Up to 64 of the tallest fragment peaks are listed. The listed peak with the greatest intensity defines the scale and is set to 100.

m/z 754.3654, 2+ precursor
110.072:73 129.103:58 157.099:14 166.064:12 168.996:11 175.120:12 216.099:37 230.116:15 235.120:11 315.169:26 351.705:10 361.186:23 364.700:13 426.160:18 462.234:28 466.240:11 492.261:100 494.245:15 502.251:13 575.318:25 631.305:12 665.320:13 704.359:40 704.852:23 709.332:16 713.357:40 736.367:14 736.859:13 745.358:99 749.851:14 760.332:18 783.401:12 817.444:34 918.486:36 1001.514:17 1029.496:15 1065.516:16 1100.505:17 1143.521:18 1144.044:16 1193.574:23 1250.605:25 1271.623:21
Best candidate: QEGQM[Oxidation]TIEITGER
Probability: 0.99
Other possibilities: n/a
PTMs: oxidation on M5 | Formula: C60H102N18O25S | Mass error: +11.8 ppm | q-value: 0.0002
What each peak is:
mz,ion
745.358,prec-H2O²⁺
704.359,y6
918.486,y8
817.444,y7
462.234,y4
575.318,y5
1250.605,y11
361.186,y3
1193.574,y10
426.160,b4-NH3
1065.516,y9
230.116,a2
175.120,y1

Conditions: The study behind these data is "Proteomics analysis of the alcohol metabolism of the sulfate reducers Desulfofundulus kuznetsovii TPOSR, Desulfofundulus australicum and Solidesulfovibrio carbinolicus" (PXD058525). The sample: material: cells; genotype: wild type; treatment: electron donor: ethanol; dose: 20 mM; medium: sulfate basal medium with cobalt and vitamin B12; time: mid-exponential phase. Digestion protease: trypsin. Instrument: Orbitrap Exploris 480 (fragmentation by HCD).